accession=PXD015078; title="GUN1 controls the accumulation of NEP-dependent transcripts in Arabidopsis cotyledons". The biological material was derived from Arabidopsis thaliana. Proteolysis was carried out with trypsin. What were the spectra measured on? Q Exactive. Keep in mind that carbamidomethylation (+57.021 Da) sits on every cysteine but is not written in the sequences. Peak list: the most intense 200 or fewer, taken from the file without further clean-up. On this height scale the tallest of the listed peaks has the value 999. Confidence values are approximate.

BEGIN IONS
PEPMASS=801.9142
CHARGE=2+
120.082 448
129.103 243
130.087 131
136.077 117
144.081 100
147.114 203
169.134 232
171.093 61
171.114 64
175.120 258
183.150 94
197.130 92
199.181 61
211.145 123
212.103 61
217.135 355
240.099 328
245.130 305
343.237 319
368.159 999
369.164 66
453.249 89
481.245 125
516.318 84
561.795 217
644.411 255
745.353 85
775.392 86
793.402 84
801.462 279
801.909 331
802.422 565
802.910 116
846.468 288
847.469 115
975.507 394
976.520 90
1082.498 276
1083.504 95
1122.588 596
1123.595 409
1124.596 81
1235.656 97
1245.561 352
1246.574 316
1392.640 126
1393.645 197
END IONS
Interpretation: (-17.03)-QQQIFESDKELVR (secure)
Theoretical neutral mass: 1601.8049 Da; Precursor error: +5.6 ppm; Backbone bonds with an ion: 8 of 12
Fragment annotation: y_1 +R = 175.120, y_4 +ELV = 516.318, y_5 +K = 644.411, y_7 +SD = 846.468, y_8 +E = 975.507, y_9 +F = 1122.588, y_9^2 = 561.795, y_10 +I = 1235.656, b_2 +(-17.03)-QQ = 240.099, b_3 +Q = 368.159, b_4 +I = 481.245, a_2 = 212.103, a_4 = 453.249, parent-NH3^2 = 793.402, parent^2 = 801.909, immonium F = 120.082, b_3 isotope = 369.164, y_7 isotope = 847.469, y_9 isotope = 1123.595, y_9 2nd isotope = 1124.596